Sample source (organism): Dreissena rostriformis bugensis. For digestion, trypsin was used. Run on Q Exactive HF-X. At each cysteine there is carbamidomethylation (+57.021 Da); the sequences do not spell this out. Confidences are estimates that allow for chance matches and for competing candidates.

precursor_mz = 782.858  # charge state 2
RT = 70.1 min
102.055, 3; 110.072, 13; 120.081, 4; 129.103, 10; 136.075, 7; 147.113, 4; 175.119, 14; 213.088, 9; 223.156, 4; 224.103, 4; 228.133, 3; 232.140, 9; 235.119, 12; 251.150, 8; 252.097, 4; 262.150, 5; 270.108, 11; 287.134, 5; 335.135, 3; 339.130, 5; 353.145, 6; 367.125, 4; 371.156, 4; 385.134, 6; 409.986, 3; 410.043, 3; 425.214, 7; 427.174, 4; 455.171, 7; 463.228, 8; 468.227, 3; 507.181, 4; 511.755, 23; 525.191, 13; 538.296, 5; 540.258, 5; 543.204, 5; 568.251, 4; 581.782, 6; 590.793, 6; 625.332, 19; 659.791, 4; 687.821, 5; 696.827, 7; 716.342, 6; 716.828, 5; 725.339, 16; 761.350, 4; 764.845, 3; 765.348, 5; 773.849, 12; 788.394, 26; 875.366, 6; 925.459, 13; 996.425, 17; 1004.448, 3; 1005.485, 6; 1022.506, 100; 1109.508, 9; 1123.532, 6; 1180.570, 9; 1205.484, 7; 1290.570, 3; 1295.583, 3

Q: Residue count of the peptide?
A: It contains 14 residues.

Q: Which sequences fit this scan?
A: N[Deamidated]GPDGTPHYSLYSR, 99%

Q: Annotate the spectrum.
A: 110.07 is immonium H, 136.08 is immonium Y, 175.12 is y1, 213.09 is int. PD, 235.12 is int. PH, 252.10 is b3-H2O, 262.15 is y2, 270.11 is b3, 367.13 is b4-H2O, 371.16 is int. PDGT, 385.13 is b4, 425.21 is y3, 463.23 is y7^2, 511.76 is y8^2, 525.19 is b6-H2O, 538.30 is y4, 543.20 is b6, 581.78 is y10-H2O^2, 590.79 is y10^2, 625.33 is y5, 687.82 is y12-H2O^2, 696.83 is y12^2, 716.34 is y13-H2O^2, 716.83 is y13-NH3^2, 725.34 is y13^2, 773.85 is parent-H2O^2, 788.39 is y6, 925.46 is y7, 1005.49 is y8-NH3, 1022.51 is y8, 1180.57 is y10, 1295.58 is y11

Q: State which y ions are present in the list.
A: y1, y2, y3, y4, y5, y6, y7, y8, y10, y11, y12 and y13.

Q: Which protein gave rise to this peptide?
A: Outer dense fiber protein 3 (DPMN_052261, A0A9D4CL53, Dreissena polymorpha), residues 74 to 87.